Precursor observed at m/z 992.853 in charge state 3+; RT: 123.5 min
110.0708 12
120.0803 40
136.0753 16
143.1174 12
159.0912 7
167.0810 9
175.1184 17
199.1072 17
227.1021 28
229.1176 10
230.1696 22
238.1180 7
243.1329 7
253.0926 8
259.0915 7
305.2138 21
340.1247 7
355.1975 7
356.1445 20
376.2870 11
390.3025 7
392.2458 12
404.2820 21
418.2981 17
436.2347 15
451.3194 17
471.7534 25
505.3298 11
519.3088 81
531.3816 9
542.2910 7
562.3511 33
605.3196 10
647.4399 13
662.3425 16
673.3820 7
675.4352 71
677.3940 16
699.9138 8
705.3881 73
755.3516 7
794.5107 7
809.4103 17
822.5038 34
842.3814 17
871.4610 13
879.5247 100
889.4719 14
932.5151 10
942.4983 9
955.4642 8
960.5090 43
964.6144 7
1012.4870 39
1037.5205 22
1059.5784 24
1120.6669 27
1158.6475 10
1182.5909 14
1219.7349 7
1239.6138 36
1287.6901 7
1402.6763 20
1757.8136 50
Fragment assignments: 175.1184 is y1 +R, 755.3516 is y6, 842.3814 is y7 +S, 955.4642 is y8 +L, 1012.4870 is y9 +G, 1182.5909 is y11 +GL, 1239.6138 is y12 +G, 1402.6763 is y13 +Y, 1757.8136 is y16 +PEE, 392.2458 is b1 +[TMTpro]-S, 505.3298 is b2 +L, 562.3511 is b3 +G, 675.4352 is b4 +L, 822.5038 is b5 +F, 879.5247 is b6 +G, 1120.6669 is b8 +IQ, 1219.7349 is b9 +V, 647.4399 is a4, 794.5107 is a5, 199.1072 is PE-CO internal, 227.1021 is PE internal, 259.0915 is EE internal, 356.1445 is PEE internal, 120.0803 is Imm-F, 136.0753 is Imm-Y, 305.2138 is intact tag
Assignment: [TMTpro]-SLGLFGIQVPEEYGGLGLSNTMYAR (confidence 99%)
Formula: C128[13C]7H211N31[15N]2O40S; Theoretical neutral mass: 2975.5387 Da; Share of listed intensity explained: 52%; Bonds covered: 16 of 24; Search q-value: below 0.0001; Organism: Mus musculus; Observed mass: 2975.537 Da

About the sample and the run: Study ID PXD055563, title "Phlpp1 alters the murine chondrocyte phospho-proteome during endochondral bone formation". The sample originates from Mus musculus. The protease used was trypsin. Spectra from Orbitrap Fusion Lumos.